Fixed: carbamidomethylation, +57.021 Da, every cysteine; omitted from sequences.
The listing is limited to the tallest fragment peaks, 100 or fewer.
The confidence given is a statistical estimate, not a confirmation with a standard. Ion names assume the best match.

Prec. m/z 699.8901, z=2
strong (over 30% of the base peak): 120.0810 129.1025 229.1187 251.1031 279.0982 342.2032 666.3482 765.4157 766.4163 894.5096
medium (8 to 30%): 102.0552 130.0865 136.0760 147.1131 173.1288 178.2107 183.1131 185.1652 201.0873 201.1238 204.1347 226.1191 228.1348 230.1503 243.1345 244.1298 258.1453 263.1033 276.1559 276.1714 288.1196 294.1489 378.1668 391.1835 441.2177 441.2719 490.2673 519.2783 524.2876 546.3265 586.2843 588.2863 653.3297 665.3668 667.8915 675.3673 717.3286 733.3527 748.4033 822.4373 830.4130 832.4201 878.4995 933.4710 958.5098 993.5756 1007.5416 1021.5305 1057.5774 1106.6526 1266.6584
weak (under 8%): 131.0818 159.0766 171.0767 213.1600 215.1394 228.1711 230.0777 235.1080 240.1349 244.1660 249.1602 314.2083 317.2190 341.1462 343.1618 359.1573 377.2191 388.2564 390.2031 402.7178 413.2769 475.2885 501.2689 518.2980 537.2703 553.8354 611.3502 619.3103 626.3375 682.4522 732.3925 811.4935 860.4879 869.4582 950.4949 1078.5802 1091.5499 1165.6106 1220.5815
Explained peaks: 147.1131 -> y1; 294.1489 -> y2; 441.2177 -> y3; 588.2863 -> y4; 717.3286 -> y5; 830.4130 -> y6; 958.5098 -> y7; 1057.5774 -> y8; 229.1187 -> b2; 342.2032 -> b3; 441.2719 -> b4; 682.4522 -> b6; 811.4935 -> b7; 129.1025 -> y1-H2O; 130.0865 -> y1-NH3; 230.1503 -> y2-CH4SO; 377.2191 -> y3-CH4SO; 524.2876 -> y4-CH4SO; 653.3297 -> y5-CH4SO; 766.4163 -> y6-CH4SO; 894.5096 -> y7-CH4SO; 993.5756 -> y8-CH4SO; 1106.6526 -> y9-CH4SO; 201.1238 -> a2; 314.2083 -> a3; 413.2769 -> a4; 667.8915 -> precursor-CH4SO^2; 390.2031 -> internal LEF; 518.2980 -> internal KLEF; 537.2703 -> internal LEFF; 102.0552 -> immonium E; 120.0810 -> immonium F
Sequence: LDLVKLEFFM(+15.99)K
Estimated probability: 99%
PTMs: oxidation on M10; Chemical formula: C67H107N13O17S; Theoretical neutral mass: 1397.7629 Da; Error: +2.0 ppm; Share of listed intensity explained: 44%; Bond coverage: 9 of 10; Observed mass: 1397.766 Da; Stretches of unproven order: L1-D2

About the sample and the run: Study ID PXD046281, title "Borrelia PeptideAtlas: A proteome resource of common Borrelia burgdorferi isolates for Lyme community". The sample derives from Borreliella burgdorferi. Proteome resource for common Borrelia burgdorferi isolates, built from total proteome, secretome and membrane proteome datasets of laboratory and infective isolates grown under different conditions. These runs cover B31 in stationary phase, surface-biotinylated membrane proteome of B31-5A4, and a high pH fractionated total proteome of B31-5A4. Experimental condition: run type: fraction series; strain: B31-5A4; extract: total proteome, high pH reversed-phase fractionation; fraction: fraction 14.